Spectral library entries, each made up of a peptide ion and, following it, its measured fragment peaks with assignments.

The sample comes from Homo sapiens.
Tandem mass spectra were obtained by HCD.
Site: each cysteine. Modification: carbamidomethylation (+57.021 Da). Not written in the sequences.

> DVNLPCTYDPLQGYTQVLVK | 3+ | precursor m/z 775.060
110.072(6)
120.081(33)
129.103(25) "y_1-H2O+"
130.087(12) "y_1-NH3+"
136.076(51) "imm. Y"
147.113(34) "y_1+"
159.092(7)
159.113(23)
169.098(7)
171.113(5)
173.129(12)
175.119(13)
183.150(21)
187.108(11) "a_2+"
197.129(6)
199.181(5)
200.140(19)
201.071(5)
201.124(11)
211.145(17)
213.160(5)
214.119(23)
215.139(7)
228.135(16)
229.118(5)
241.119(6)
243.135(5)
246.182(18) "y_2+"
268.165(13)
272.124(15)
302.117(6)
310.177(7)
326.172(12) "internal DPL"
329.147(5) "b_3+"
329.184(4) "internal TQV"
339.203(21) "internal PLQ"
340.186(4)
359.264(22) "y_3+"
383.157(18)
385.214(4)
386.169(26)
400.186(22)
437.189(4)
454.232(29) "internal DPLQ"
458.333(11) "y_4+"
471.259(25)
482.227(26)
499.253(51)
509.293(20) "y_9-H2O++"
578.190(29)
580.208(52)
586.394(7) "y_5+"
614.845(4) "y_11-NH3++"
623.362(16) "y_11++"
687.448(32) "y_6+"
708.445(4)
727.413(17)
734.366(5)
743.367(5)
759.325(4)
768.432(30)
773.401(4)
789.386(5)
790.342(5)
791.377(5)
808.084(5)
817.381(5)
846.431(5)
850.502(17) "y_7+"
866.421(6)
869.429(6)
872.455(5)
887.459(6)
888.474(5)
903.967(12)
904.443(5)
905.441(5)
907.528(100) "y_8+"
909.520(13)
911.958(5)
912.460(25)
912.963(38)
916.382(5)
933.489(6)
957.430(5)
972.518(5)
1000.518(5)
1001.530(5)
1018.564(30) "y_9-NH3+"
1032.484(7)
1035.587(44) "y_9+"
1037.580(13)
1064.480(5)
1068.958(6)
1228.713(5)
1236.702(15)
1245.723(39) "y_11+"
1360.762(6) "y_12+"
1361.756(7) "y_12+ iso1"
1366.616(5)
Confidence: near certain

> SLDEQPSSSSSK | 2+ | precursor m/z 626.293
125.432(1)
126.994(1)
129.067(1)
173.129(59) "a_2+"
193.822(2)
199.059(11)
201.125(25) "b_2+"
207.025(15)
215.526(2)
217.084(2) "internal DE-CO"
239.097(5)
240.097(3) "internal EQ-H2O"
245.079(17) "internal DE"
256.005(3)
258.109(2) "internal EQ"
262.106(4) "internal SSS"
263.186(2)
274.426(2)
284.010(8)
295.103(2)
297.103(2)
297.462(2)
313.026(4)
316.152(20) "b_3+"
373.136(5) "internal DEQ"
408.213(4) "y_4+"
445.195(9) "b_4+"
445.748(3)
445.799(3)
454.974(4)
455.945(2)
462.223(4)
465.956(3)
478.984(4)
495.241(4) "y_5+"
496.994(14)
510.000(4)
555.249(3) "b_5-H2O+"
582.278(5) "y_6+"
661.318(4) "y_7-H2O+"
679.329(100) "y_7+"
789.389(3) "y_8-H2O+"
790.366(11) "y_8-NH3+"
807.386(4) "y_8+"
809.376(2)
918.416(4) "y_9-H2O+"
936.428(11) "y_9+"
1051.459(44) "y_10+"
Confidence: near certain

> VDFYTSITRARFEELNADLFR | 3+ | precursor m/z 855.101
120.081(17) "imm. F"
129.103(2)
130.087(2)
136.076(2) "imm. Y"
147.113(3)
159.092(1)
175.119(4) "y_1+"
183.150(2)
186.091(2)
211.145(1)
215.139(1) "internal IT"
224.103(3)
242.114(1)
249.124(24) "internal FE-CO"
259.092(2) "internal EE"
277.119(26) "internal FE"
280.203(1)
308.197(5)
310.177(5)
322.188(4) "y_2+"
339.166(2)
395.230(2)
406.162(15) "internal FEE"
430.245(1)
435.273(11) "y_3+"
452.249(1)
487.273(2)
491.252(1)
496.256(6)
519.245(4) "internal FEEL"
535.291(5)
550.301(9) "y_4+"
558.293(2)
575.321(1)
583.817(100)
588.327(1)
609.344(4)
616.257(1)
618.304(2) "y_10-H2O++"
621.337(11) "y_5+"
627.313(13) "y_10++"
647.340(1) "b_11-NH3++"
671.379(4)
684.344(1)
687.302(1)
702.341(2)
704.329(1)
708.444(1)
718.352(2) "y_6-NH3+"
735.380(26) "y_6+"
772.407(3)
797.422(2)
815.432(4)
845.478(2)
845.971(3)
848.464(20) "y_7+"
857.462(3)
859.437(8)
959.502(3) "y_8-H2O+"
960.485(2) "y_8-NH3+"
972.521(2)
977.507(30) "y_8+"
983.489(1)
1000.508(1)
1001.517(3)
1020.520(2)
1069.573(15)
1088.545(1) "y_9-H2O+"
1089.532(1) "y_9-NH3+"
1106.549(5) "y_9+"
1164.574(2)
1166.626(8)
1221.687(1)
1253.619(67) "y_10+"
1278.722(2)
1292.677(1) "b_11-H2O+"
1293.660(1) "b_11-NH3+"
1310.682(49) "b_11+"
Confidence: near certain

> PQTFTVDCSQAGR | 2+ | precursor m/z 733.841
101.071(10) "imm. Q"
102.055(9)
105.066(3)
110.072(12)
112.087(8) "imm. R-NH3"
115.087(45)
120.081(19) "imm. F"
129.066(8) "internal AG"
129.102(36)
130.086(13)
136.076(18)
143.118(10)
147.113(22)
155.081(3)
155.118(3)
157.060(3)
158.092(4) "y_1-NH3+"
166.086(3)
171.113(4)
173.128(12) "internal TV-CO"
175.119(30) "y_1+"
183.113(10) "internal TV-H2O"
185.092(3)
193.097(8)
198.124(29) "a_2+"
200.139(3)
201.123(16) "internal TV"
202.083(11)
211.107(3)
212.102(3) "internal QT-H2O"
213.086(3)
221.129(7)
226.081(4)
226.119(100) "b_2+"
228.133(4)
229.118(7)
230.114(9) "internal QT"
232.140(7) "y_2+"
240.134(11)
242.148(3)
244.092(7)
244.166(4)
245.076(4)
245.130(3)
246.181(8)
253.166(21)
258.108(4)
261.157(3)
262.151(12)
270.193(9)
283.141(3)
286.148(4) "y_3-NH3+"
293.113(4)
303.179(4) "y_3+"
309.156(12) "b_3-H2O+"
327.129(3)
327.167(38) "b_3+"
331.124(15)
355.122(3)
355.165(3)
358.161(3)
363.198(3)
380.144(4)
386.260(3)
416.227(3)
431.231(8) "y_4+"
443.195(3)
446.244(4)
456.225(5) "b_4-H2O+"
518.270(8) "y_5+"
545.273(4)
557.274(7) "b_5-H2O+"
562.296(20)
565.258(7)
591.278(8)
603.317(3)
604.307(4)
619.314(4)
621.337(20)
631.313(10)
632.300(3)
649.331(49)
678.302(39) "y_6+"
716.415(7)
793.324(55) "y_7+"
807.382(3)
883.517(3)
892.393(36) "y_8+"
935.439(3)
979.547(9)
980.566(8)
993.444(51) "y_9+"
1013.445(15)
1014.436(10)
1036.501(13)
1132.516(7)
1140.514(41) "y_10+"
1241.556(75) "y_11+"
1352.603(5) "y_12-NH3+"
1369.628(3) "y_12+"
Confidence: near certain

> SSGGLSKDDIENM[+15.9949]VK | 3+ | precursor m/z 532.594
110.072(3)
117.067(3)
120.081(14)
129.066(71)
129.094(4)
129.103(100) "y_1-H2O+"
129.112(6)
130.087(23) "y_1-NH3+"
136.076(5)
143.118(47)
145.062(6)
147.077(98) "a_2+"
147.113(29) "y_1+"
157.061(21) "b_2-H2O+"
169.061(6)
171.114(17)
174.068(3)
175.072(56) "b_2+"
175.120(7)
183.150(8)
184.072(4) "internal SGG-H2O"
196.073(4)
198.124(8)
201.125(16)
202.084(4) "internal SGG"
211.145(5)
214.084(21) "b_3-H2O+"
215.140(8)
216.135(38)
221.086(7)
226.083(7)
228.135(8) "internal GGL"
228.172(6) "y_2-H2O+"
239.094(4)
240.135(4) "internal GLS-H2O"
243.134(5)
244.094(6)
246.182(17) "y_2+"
247.477(3)
254.097(3)
258.147(4) "internal GLS"
262.087(5)
270.146(4)
272.136(4)
289.115(4) "b_4+"
289.163(18)
294.182(4)
297.156(17)
313.151(4)
315.169(16) "internal SGGL"
323.137(4)
329.221(16) "y_3-CH4SO+"
359.159(4) "internal KDD"
373.120(9)
393.217(8) "y_3+"
443.264(29) "y_4-CH4SO+"
446.191(16) "internal SKDD"
468.292(8)
499.287(16)
507.260(40) "y_4+"
522.270(7)
551.253(4)
554.287(9)
554.775(7)
558.294(6)
559.273(6)
565.790(5) "y_10-CH4SO++"
572.306(35) "y_5-CH4SO+"
575.552(4)
597.787(14) "y_10++"
605.294(4)
618.303(6)
636.305(62) "y_5+"
650.845(6) "y_12-CH4SO++"
651.341(8)
665.362(7)
670.845(5)
673.318(17)
679.357(37) "y_13-CH4SO++"
682.837(5) "y_12++"
685.393(9) "y_6-CH4SO+"
702.349(8) "y_13-H2O++"
711.355(22) "y_13++"
711.864(30) "y_13++ iso1"
749.390(18) "y_6+"
751.375(6)
760.350(8)
780.398(8)
786.404(5)
800.421(14) "y_7-CH4SO+"
847.386(18) "b_9+"
862.149(5)
864.414(15) "y_7+"
895.419(20)
898.417(5)
915.447(54) "y_8-CH4SO+"
979.443(26) "y_8+"
1043.546(15) "y_9-CH4SO+"
1130.581(6)
1181.534(5)
Confidence: near certain